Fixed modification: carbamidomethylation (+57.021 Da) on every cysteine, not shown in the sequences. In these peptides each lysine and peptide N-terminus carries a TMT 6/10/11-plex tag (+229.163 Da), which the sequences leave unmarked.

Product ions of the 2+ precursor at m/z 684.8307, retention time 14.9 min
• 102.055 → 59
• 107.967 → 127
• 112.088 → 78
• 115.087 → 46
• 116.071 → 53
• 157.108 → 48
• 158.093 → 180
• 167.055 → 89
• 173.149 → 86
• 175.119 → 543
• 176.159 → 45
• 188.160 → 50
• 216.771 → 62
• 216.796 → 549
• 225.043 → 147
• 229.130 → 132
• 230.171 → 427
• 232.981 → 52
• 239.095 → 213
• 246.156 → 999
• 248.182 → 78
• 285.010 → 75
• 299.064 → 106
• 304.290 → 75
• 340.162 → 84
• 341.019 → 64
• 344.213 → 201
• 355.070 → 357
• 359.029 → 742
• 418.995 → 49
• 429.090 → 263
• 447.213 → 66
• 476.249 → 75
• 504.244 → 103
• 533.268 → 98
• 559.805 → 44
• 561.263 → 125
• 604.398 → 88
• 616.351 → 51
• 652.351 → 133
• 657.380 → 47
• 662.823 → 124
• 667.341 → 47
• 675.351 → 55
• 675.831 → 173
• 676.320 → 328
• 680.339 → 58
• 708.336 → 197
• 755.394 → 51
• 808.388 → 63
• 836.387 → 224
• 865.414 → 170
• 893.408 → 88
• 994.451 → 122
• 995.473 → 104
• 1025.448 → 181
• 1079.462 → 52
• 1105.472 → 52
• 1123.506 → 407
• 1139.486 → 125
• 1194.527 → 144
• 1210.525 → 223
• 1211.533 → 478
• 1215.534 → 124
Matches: {"NCGFQGTEAR": "very high"}
Calculated mass: 1367.6455 Da | Mass error: +1.0 ppm | Cleavages seen: 9 of 9 | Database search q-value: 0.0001 | Protein match: AT hook, DNA binding motif, containing 1 (Ahdc1, D4A5R3) | Location: 786-795
Ions assigned:
y1: 175.119
y2: 246.156
y4: 476.249
y5: 533.268
y7: 808.388
y8: 865.414
y9: 1025.448
b1: 344.213
b2: 504.244
b3: 561.263
b4: 708.336
b5: 836.387
b6: 893.408
b7: 994.451
b8: 1123.506
b9: 1194.527
y1-H2O: 157.108
y1-NH3: 158.093
y2-NH3: 229.130
a4: 680.339
precursor-H2O++: 675.831
precursor-NH3++: 676.320
E immonium: 102.055
R-NH3 immonium: 112.088
whole tag: 230.171

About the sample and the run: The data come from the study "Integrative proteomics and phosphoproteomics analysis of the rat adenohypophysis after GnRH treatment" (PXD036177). The sample material stems from Rattus norvegicus. Recorded for this sample: material: adenohypophysis; multiplexed conditions: negative control and GnRH (gonadorelin) treated. Peptides were generated by digestion with trypsin. Note that the data were acquired on Q Exactive HF with HCD fragmentation.